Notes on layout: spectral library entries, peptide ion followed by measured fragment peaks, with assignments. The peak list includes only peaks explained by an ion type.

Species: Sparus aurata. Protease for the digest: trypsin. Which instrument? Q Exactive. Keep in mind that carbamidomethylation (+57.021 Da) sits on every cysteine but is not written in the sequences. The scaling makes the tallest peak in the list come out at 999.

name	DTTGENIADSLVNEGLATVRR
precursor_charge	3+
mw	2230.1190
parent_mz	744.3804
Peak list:
productMz:159.08 | I:80 | ann:internal-TG
productMz:171.11 | I:69 | ann:internal-GL
productMz:173.13 | I:42 | ann:internal-SL-CO
productMz:175.12 | I:227 | ann:y1
productMz:187.07 | I:58 | ann:internal-GE
productMz:189.09 | I:188 | ann:a2
productMz:199.07 | I:177 | ann:b2-H2O
productMz:200.14 | I:39 | ann:internal-NI-CO
productMz:201.12 | I:211 | ann:internal-SL
productMz:216.10 | I:39 | ann:internal-EN-CO
productMz:217.08 | I:145 | ann:b2
productMz:226.08 | I:55 | ann:internal-EN-H2O
productMz:228.13 | I:42 | ann:internal-NI
productMz:244.09 | I:57 | ann:internal-EN
productMz:270.11 | I:59 | ann:internal-TGE-H2O
productMz:288.12 | I:47 | ann:internal-TGE
productMz:300.12 | I:128 | ann:b3-H2O
productMz:357.14 | I:82 | ann:b4-H2O
productMz:402.16 | I:38 | ann:internal-TGEN
productMz:557.82 | I:55 | ann:y10²⁺
productMz:657.87 | I:547 | ann:y12²⁺
productMz:715.39 | I:258 | ann:y13²⁺
productMz:750.91 | I:999 | ann:y14²⁺
productMz:772.48 | I:68 | ann:y7
productMz:807.45 | I:252 | ann:y15²⁺
productMz:807.95 | I:277 | ann:y15²⁺ 13C
productMz:864.47 | I:505 | ann:y16²⁺
productMz:928.99 | I:165 | ann:y17²⁺
productMz:948.99 | I:45 | ann:y18-NH3²⁺
productMz:949.49 | I:76 | ann:y18-NH3²⁺ 13C
productMz:957.50 | I:507 | ann:y18²⁺
productMz:998.53 | I:69 | ann:y9-NH3
productMz:1008.03 | I:297 | ann:y19²⁺
Confidence: 99%

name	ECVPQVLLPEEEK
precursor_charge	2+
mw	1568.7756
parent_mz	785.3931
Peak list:
productMz:129.10 | I:246 | ann:y1-H2O
productMz:130.09 | I:125 | ann:y1-NH3
productMz:147.11 | I:181 | ann:y1
productMz:197.13 | I:56 | ann:internal-VP
productMz:226.12 | I:653 | ann:internal-PQ
productMz:227.10 | I:72 | ann:internal-PE
productMz:260.11 | I:186 | ann:internal-CV
productMz:262.08 | I:70 | ann:a2
productMz:272.07 | I:379 | ann:b2-H2O
productMz:276.15 | I:66 | ann:y2
productMz:290.08 | I:545 | ann:b2
productMz:325.19 | I:418 | ann:internal-VPQ
productMz:356.14 | I:57 | ann:internal-PEE
productMz:371.14 | I:56 | ann:b3-H2O
productMz:387.19 | I:55 | ann:y3-H2O
productMz:389.15 | I:288 | ann:b3
productMz:405.20 | I:71 | ann:y3
productMz:438.27 | I:175 | ann:internal-PQVL
productMz:551.35 | I:114 | ann:internal-PQVLL
productMz:582.81 | I:90 | ann:y10-NH3²⁺
productMz:591.32 | I:260 | ann:y10²⁺
productMz:631.29 | I:999 | ann:y5
productMz:744.37 | I:290 | ann:y6
productMz:857.46 | I:295 | ann:y7
productMz:956.52 | I:225 | ann:y8
productMz:1084.58 | I:79 | ann:y9
productMz:1181.64 | I:789 | ann:y10
productMz:1280.70 | I:64 | ann:y11
Confidence: 99%